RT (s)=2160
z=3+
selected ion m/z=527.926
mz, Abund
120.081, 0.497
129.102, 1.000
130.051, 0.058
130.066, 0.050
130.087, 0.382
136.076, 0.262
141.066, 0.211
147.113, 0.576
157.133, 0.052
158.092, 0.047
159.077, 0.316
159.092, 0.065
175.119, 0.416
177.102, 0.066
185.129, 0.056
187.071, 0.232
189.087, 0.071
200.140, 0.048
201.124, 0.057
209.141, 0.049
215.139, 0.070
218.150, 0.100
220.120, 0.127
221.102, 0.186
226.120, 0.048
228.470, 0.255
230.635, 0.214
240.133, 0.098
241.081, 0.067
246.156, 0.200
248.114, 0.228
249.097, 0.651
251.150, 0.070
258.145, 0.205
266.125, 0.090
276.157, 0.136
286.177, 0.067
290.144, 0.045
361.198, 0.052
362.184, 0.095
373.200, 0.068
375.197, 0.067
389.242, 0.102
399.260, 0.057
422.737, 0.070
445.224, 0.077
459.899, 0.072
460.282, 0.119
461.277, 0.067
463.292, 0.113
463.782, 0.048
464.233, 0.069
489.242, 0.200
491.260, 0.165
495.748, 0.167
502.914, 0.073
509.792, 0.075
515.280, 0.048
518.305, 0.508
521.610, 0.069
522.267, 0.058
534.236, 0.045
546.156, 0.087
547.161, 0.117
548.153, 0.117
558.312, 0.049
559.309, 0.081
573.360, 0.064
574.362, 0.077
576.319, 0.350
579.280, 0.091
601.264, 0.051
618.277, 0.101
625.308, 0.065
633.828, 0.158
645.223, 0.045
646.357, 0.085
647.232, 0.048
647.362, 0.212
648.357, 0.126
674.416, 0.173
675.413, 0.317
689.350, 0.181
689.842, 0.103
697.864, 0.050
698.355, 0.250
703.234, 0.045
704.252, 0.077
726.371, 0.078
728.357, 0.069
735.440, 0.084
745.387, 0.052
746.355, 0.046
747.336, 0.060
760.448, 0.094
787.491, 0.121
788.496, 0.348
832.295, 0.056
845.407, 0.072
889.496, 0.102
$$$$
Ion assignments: y1 175.119, y3++ 230.635, y6 745.387, y6++ 373.200, y7++ 422.737, y8++ 491.260, y10++ 576.319, y11++ 633.828, y12++ 698.355, b2 187.071, y1-NH3 158.092, y6-NH3 728.357, y11-NH3++ 625.308, y12-H2O++ 689.350, y12-NH3++ 689.842, a2 159.077
Possible peptides: {"GEEDGLHVGLDERR": "99%"}
PTMs: none
Formula: C64H104N22O25
Calculated mass: 1580.7543 Da
Cleavages seen: 8 of 13
Source protein: Zinc finger protein 536 (ZNF536, O15090)
Protein's organism: Homo sapiens
Measured neutral mass: 1580.756 Da
Residues the ladder does not order: G1-E2, G5-L6, G9-D11, E12-R13

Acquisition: Sample from Homo sapiens. The sample: strain: HEK-293T; material: nuclear extract; extract: mNeonGreen-Trap immunoprecipitation. The peptides result from digestion with trypsin. For these measurements the instrument was Orbitrap Exploris 480 and fragmentation was done by HCD.